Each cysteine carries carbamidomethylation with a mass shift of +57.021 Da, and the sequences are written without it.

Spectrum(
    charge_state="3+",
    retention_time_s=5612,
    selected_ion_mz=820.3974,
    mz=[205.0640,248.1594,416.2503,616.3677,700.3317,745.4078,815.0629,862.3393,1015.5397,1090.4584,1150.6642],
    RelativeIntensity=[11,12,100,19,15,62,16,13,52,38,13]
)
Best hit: LDPTCLGM(+15.99)ADPASVGNVETVPATK [90%]
Molecular formula: C103H171N27O38S2; Monoisotopic mass: 2458.1720 Da; Mass error: -0.7 ppm; Bond coverage: 7 of 23; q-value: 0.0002; Source protein: G protein-regulated inducer of neurite outgrowth 1 (GPRIN1, Q7Z2K8); Taxon: Homo sapiens; Observed mass: 2458.170 Da; Order not fixed by the main ion series: L1-L6, G7-D10, P11-V14, G15-V17, T19-V20, P21-A22, T23-K24
Fragment ions:
  205.0640 internal GM(+15.99)
  248.1594 y2
  416.2503 y4
  616.3677 y6
  700.3317 b6
  745.4078 y7
  1015.5397 y10
  1090.4584 b10

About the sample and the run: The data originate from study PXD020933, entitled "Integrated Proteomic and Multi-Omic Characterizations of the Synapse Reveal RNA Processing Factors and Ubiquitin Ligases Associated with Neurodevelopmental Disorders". Species listed for the study: Homo sapiens and Mus musculus. Sample details: material: fetal cortex; time: third trimester; extract: postsynaptic density fraction. Protease: trypsin. Run on Q Exactive, fragmented with HCD.